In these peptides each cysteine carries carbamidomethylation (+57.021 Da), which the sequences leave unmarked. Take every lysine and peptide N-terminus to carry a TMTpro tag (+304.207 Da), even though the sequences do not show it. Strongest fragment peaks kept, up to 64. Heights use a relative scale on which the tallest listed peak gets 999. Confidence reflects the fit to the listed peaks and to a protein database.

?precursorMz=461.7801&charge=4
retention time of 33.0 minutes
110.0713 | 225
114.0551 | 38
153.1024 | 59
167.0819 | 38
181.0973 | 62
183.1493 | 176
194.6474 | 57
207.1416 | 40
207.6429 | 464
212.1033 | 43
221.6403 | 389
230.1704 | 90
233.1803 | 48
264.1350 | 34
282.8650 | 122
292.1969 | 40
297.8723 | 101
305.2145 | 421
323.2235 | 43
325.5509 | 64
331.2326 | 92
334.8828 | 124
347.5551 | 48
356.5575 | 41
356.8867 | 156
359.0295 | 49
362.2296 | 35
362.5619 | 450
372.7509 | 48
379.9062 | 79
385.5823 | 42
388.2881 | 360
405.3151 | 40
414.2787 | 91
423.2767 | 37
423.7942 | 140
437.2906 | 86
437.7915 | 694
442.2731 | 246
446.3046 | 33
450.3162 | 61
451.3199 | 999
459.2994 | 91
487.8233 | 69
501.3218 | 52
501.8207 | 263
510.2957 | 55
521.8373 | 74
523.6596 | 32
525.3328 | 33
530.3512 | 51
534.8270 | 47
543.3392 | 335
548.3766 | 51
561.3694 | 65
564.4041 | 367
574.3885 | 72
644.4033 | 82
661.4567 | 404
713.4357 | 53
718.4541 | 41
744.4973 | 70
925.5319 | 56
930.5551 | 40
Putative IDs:
- HKQT(ph)PIK, 0.99
Intensity explained: 56%; Bond coverage: 6 of 6; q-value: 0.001; From protein: Probable helicase with zinc finger domain (HELZ, P42694); Species: Homo sapiens; Residues the ladder does not order: none
Fragment assignments: y1 at 451.3199, b2 2+ at 437.7915, cleaved tag at 305.2145, y3 at 661.4567, b1 2+ at 221.6403, y2 at 564.4041, b4-H3PO4 2+ at 543.3392, b3 2+ at 501.8207, b1 at 442.2731, Imm-H at 110.0713, b3 3+ at 334.8828, y3 2+ at 331.2326, a1 at 414.2787, p-H3PO4 4+ at 437.2906, y4-H3PO4 at 744.4973, internal-KQ at 561.3694, y4-H3PO4 2+ at 372.7509, b2 3+ at 292.1969

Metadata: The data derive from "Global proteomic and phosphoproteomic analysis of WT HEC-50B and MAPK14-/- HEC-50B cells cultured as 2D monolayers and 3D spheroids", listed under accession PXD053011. organism=Homo sapiens. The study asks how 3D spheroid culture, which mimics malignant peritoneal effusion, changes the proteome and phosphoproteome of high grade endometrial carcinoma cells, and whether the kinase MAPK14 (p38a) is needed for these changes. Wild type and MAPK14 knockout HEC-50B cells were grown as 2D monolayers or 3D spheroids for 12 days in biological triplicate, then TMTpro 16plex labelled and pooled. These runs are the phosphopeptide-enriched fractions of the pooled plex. Recorded for this sample: strain: HEC-50B; material: cells; time: 12 days culture; extract: phosphopeptides (Fe-NTA enrichment); mixed conditions: wild type and MAPK14 knockout, 2D monolayer and 3D spheroid; fraction: 2. Protease: trypsin. Instrument: Orbitrap Exploris 480; fragmentation: HCD.